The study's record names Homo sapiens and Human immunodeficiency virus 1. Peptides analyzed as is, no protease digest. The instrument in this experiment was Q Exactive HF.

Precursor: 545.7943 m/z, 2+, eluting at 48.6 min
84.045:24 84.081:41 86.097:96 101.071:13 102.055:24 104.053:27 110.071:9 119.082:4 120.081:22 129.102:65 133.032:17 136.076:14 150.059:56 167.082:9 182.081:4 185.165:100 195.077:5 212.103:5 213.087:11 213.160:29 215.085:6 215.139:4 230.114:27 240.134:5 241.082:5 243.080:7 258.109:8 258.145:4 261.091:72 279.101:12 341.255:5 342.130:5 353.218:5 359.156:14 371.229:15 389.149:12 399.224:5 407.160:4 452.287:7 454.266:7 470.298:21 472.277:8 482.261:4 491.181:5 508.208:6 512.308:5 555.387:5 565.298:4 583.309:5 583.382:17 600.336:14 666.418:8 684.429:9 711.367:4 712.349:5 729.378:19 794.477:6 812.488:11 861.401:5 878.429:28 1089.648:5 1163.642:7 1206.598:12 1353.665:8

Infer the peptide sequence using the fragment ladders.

At charge 2+, a precursor m/z of 545.7943 gives a neutral mass of 1089.574 Da.

We read the y series from the C-terminus, starting from water plus a proton (19.018):
y1 150.059: +131.041 = M
y2 279.101: +129.042 = E
y3 407.160: +128.059 = Q
y4 508.208: +101.048 = T
y? 878.429: +370.221 = residues left unassigned
From the last y ion to the whole peptide (MH+): 212.15 = a gap, perhaps L/I + V

Series: b; read from: N-terminus; start: a proton (1.007):
b2 213.160: +212.153 = a gap, perhaps L/I + V
b3 341.255: +128.095 = K
b4 470.298: +129.043 = E
b5 583.382: +113.084 = L/I
b6 684.429: +101.047 = T
b7 812.488: +128.059 = Q
Step from the last b ion to MH+ less water: 260.08 = a gap, perhaps E + M

Result: {212.153}KELTQEM, incomplete where a mass is shown. Leu and Ile weigh the same, so both are written L.

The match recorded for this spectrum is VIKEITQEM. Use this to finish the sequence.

The gap of 212.153 is VI, calculated 212.152.
Peptide mass: 1089.574 Da (calculated).

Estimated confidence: 99%
Identified fragments:
| m/z | ion |
|---|---|
| 150.059 | y1 |
| 279.101 | y2 |
| 407.160 | y3 |
| 508.208 | y4 |
| 878.429 | y7 |
| 213.160 | b2 |
| 341.255 | b3 |
| 470.298 | b4 |
| 583.382 | b5 |
| 684.429 | b6 |
| 812.488 | b7 |
| 261.091 | y2-H2O |
| 389.149 | y3-H2O |
| 491.181 | y4-NH3 |
| 861.401 | y7-NH3 |
| 452.287 | b4-H2O |
| 666.418 | b6-H2O |
| 794.477 | b7-H2O |
| 185.165 | a2 |
| 555.387 | a5 |
| 212.103 | internal-TQ-H2O |
| 215.139 | internal-IT |
| 230.114 | internal-TQ |
| 240.134 | internal-KE-H2O |
| 258.109 | internal-QE |
| 258.145 | internal-KE |
| 353.218 | internal-IKE-H2O |
| 359.156 | internal-TQE |
| 371.229 | internal-IKE |
| 472.277 | internal-KEIT |
| 84.045 | immonium E-H2O |
| 84.081 | immonium K-NH3 |
| 86.097 | immonium L/I |
| 101.071 | immonium Q |
| 102.055 | immonium E |
| 104.053 | immonium M |